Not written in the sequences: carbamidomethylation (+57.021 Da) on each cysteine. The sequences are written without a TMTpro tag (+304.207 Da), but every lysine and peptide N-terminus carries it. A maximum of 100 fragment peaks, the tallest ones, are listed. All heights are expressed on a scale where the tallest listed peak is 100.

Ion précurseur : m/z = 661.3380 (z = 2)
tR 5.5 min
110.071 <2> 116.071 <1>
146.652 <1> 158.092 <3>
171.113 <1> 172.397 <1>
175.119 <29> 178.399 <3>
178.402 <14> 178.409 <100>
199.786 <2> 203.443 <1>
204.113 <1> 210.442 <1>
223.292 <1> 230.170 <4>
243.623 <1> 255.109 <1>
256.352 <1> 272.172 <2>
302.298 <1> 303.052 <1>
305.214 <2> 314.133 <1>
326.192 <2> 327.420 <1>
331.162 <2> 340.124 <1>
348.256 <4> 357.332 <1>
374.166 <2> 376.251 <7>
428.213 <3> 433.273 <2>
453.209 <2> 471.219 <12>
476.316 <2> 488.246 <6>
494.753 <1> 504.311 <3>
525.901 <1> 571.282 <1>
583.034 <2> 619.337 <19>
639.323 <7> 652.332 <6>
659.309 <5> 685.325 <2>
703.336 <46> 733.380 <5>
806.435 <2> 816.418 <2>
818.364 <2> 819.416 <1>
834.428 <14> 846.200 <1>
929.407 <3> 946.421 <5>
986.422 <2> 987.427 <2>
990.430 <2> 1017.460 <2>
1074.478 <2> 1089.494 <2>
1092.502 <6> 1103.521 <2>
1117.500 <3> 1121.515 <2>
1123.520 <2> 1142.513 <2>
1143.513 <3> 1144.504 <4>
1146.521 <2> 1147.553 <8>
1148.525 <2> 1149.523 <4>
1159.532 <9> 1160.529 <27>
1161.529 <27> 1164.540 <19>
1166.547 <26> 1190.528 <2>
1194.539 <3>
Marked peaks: 175.119 [y1 +R], 488.246 [y4 +PTD], 703.336 [y7 +GGT], 818.364 [y8 +D], 946.421 [y10 +GA], 376.251 [b1 +A], 433.273 [b2 +G], 504.311 [b3 +A], 619.337 [b4 +D], 733.380 [b6 +GG], 834.428 [b7 +T], 1147.553 [b10 +PTD], 158.092 [y1-NH3], 374.166 [y3-NH3], 471.219 [y4-NH3], 571.282 [y5-H2O], 685.325 [y7-H2O], 816.418 [b7-H2O], 348.256 [a1], 476.316 [a3], 806.435 [a7], 652.332 [precursor-H2O^2], 314.133 [internal PTD], 305.214 [tag ion]
Rank 1: AGADGGTPTDR, probability 0.99
Intensity explained: 36%
Cleavages seen: 7 of 10
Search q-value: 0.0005
Protein: Zinc finger CCCH domain-containing protein 4 (ZC3H4, Q9UPT8)
Organism: Homo sapiens

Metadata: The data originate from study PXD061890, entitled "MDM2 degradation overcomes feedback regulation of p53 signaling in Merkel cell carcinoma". Species sampled: Homo sapiens. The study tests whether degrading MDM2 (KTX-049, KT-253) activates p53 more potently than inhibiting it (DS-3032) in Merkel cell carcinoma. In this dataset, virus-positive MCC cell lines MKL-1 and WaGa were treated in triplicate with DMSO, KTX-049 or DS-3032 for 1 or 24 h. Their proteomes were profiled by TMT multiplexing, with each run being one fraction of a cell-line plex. enzyme=trypsin. Acquired on Orbitrap Fusion Lumos with HCD.